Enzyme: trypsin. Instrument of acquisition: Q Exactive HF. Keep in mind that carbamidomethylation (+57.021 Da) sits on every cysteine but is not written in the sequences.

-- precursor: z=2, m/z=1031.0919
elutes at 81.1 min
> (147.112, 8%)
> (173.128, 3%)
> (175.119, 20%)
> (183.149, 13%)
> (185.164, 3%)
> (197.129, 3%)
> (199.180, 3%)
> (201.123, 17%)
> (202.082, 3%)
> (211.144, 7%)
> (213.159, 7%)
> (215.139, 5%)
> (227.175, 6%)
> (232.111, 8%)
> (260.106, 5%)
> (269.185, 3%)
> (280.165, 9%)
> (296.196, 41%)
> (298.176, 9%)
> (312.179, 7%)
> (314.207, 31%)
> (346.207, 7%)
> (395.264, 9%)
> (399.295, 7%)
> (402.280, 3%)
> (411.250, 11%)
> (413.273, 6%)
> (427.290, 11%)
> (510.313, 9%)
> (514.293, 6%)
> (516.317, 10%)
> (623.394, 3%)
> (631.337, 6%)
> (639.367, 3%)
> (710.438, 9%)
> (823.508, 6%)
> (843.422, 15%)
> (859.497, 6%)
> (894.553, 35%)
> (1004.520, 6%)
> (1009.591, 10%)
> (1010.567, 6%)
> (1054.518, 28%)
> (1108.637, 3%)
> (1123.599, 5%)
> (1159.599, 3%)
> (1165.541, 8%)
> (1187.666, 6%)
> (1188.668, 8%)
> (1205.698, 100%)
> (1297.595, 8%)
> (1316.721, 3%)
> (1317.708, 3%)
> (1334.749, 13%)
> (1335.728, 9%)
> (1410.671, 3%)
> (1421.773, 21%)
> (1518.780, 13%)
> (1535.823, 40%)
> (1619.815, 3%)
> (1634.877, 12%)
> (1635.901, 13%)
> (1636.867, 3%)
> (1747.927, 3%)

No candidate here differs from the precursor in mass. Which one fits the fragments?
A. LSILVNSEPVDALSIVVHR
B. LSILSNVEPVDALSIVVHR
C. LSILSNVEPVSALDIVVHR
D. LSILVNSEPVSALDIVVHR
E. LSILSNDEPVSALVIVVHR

A
Count the b and y ions that match: 18 for A, 16 for B, 13 for C, 15 for D and 9 for E.

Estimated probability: 0.99
Assigned peaks:
* 1205.698 = y11
* 296.196 = b3-H2O
* 1535.823 = y14
* 894.553 = y8
* 314.207 = b3
* 1421.773 = y13
* 175.119 = y1
* 201.123 = b2
* 1334.749 = y12
* 1518.780 = y14-NH3
* 1634.877 = y15
* 427.290 = b4
* 411.250 = y3
* 1009.591 = y9
* 710.438 = y6
* 510.313 = y4
* 1188.668 = y11-NH3
* 399.295 = a4
* 213.159 = LV internal
* 312.179 = y2
* 413.273 = SILV internal
* 227.175 = IL internal
* 1187.666 = y11-H2O
* 823.508 = y7
* 199.180 = IL-CO internal
* 1316.721 = y12-H2O
* 173.128 = a2
* 1317.708 = y12-NH3
* 1108.637 = y10
* 185.164 = LV-CO internal
* 197.129 = PV internal
* 623.394 = y5
* 202.082 = NS internal